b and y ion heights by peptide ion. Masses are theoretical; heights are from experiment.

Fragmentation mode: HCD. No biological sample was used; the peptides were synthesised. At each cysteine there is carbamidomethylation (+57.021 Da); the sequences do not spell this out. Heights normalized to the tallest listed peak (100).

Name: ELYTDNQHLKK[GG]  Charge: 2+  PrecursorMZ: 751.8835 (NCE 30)
243.134 69 b2
261.156 83 y1
389.251 62 y2
406.197 17 b3
441.251 10 y6^2
502.335 39 y3
549.289 34 y8^2
621.809 14 b10^2
630.820 99 y9^2
639.394 37 y4
687.362 20 y10^2
881.495 44 y6
996.522 52 y7
1097.570 100 y8
1114.516 15 b9
1242.611 18 b10
1260.633 49 y9

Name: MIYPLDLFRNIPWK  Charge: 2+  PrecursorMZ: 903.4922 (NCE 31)
147.113 11 y1
245.132 74 b2
333.192 12 y2
408.195 16 b3
430.245 87 y3
505.248 3 b4
537.316 3 y8^2
543.329 2 y4
594.830 1 y9^2
632.331 2 b10^2
651.372 2 y10^2
657.372 2 y5
688.873 1 b11^2
699.898 100 y11^2
733.359 2 b6
781.430 70 y12^2
813.473 6 y6
837.972 3 y13^2
960.541 10 y7
1073.625 20 y8
1149.613 1 b9
1188.652 12 y9
1263.655 9 b10
1301.736 10 y10
1376.740 34 b11
1398.789 75 y11
1561.853 15 y12
1659.872 3 b13

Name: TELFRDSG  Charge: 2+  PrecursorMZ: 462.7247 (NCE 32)
231.098 32 b2
347.680 1 y6^2
434.199 9 y4
581.268 43 y5
694.352 100 y6
823.394 16 y7

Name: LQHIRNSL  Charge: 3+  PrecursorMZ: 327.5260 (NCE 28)
110.071 21 imm H
132.102 23 y1
219.134 12 y2
242.150 17 b2
324.701 11 b5^2
370.214 27 y6^2
379.209 15 b3
381.722 19 b6^2
425.238 100 b7^2
434.243 6 y7^2
489.278 50 y4
602.362 60 y5
648.394 2 b5
739.421 8 y6
762.437 4 b6

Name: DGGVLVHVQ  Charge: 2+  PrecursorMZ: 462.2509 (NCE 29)
147.076 36 y1
173.056 23 b2
230.077 63 b3
246.145 7 y2
298.182 5 y5^2
329.146 21 b4
347.716 2 y6^2
376.227 9 y7^2
383.204 34 y3
404.737 7 y8^2
442.230 4 b5
482.272 35 y4
595.356 100 y5
678.357 2 b7
694.425 10 y6
751.446 15 y7
808.468 2 y8

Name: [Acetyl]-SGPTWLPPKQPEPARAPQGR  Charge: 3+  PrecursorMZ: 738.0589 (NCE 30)
284.124 2 b3
385.172 9 b4
426.744 3 y8^2
539.791 2 y10^2
571.251 4 b5
603.821 1 y11^2
684.335 2 b6
716.394 7 y13^2
764.921 100 y14^2
821.463 21 y15^2
852.480 1 y8
914.502 6 y16^2
965.026 3 y17^2

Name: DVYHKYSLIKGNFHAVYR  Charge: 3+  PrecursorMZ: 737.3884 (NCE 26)
482.243 25 y8^2
515.225 25 b4
546.291 75 y9^2
624.343 25 b10^2
643.320 25 b5
645.347 25 y5
784.423 100 y13^2
848.470 100 y14^2
917.000 50 y15^2
963.480 75 y8

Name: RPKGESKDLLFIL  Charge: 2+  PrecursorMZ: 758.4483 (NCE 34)
132.102 5 y1
245.186 16 y2
254.161 12 b2
382.256 6 b3
392.227 7 b7^2
449.741 29 b8^2
506.283 66 b9^2
562.825 83 b10^2
568.320 11 b5
636.359 100 b11^2
655.352 4 b6
692.901 25 b12^2
783.447 18 b7
898.474 44 b8
1011.558 29 b9
1124.642 33 b10
1271.711 12 b11

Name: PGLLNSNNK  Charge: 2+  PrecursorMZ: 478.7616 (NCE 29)
147.113 38 y1
155.081 87 b2
261.156 16 y2
268.166 74 b3
375.199 12 y3
381.250 16 b4
430.235 21 y8^2
462.231 28 y4
495.293 8 b5
576.274 66 y5
582.325 3 b6
689.358 66 y6
802.442 38 y7
810.410 2 b8
859.463 100 y8